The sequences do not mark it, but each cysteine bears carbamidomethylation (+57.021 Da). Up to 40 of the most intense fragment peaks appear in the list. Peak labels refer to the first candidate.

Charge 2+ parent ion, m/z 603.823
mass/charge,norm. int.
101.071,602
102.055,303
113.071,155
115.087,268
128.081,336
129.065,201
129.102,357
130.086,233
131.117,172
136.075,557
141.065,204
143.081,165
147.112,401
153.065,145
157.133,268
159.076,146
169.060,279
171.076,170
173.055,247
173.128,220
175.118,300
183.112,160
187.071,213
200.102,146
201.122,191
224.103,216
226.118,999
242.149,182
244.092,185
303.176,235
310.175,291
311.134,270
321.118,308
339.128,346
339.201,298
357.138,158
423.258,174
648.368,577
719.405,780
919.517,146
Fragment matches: y6 (719.405), Q immonium (101.071), y5 (648.368), Y immonium (136.075), y1 (147.112), y1-H2O (129.102), a1 (102.055), int PQI (339.201), y2 (310.175), b2-H2O (169.060), y1-NH3 (130.086), b2 (187.071), y3 (423.258), b4-H2O (357.138), a2 (159.076), y8 (919.517)
What it could be:
- EGTSIAPQIYK (99%)
Theoretical neutral mass: 1205.6292 Da; Share of listed intensity explained: 48%; Cleavages seen: 7 of 10; Measured neutral mass: 1205.631 Da

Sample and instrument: Derived from Brugia malayi. Conditions of this sample: material: whole worms; time: adult male; treatment: PNGase F deglycosylation in 18O water; extract: total tryptic peptides (no enrichment). Cleaved with trypsin. Instrument for these spectra: Q Exactive.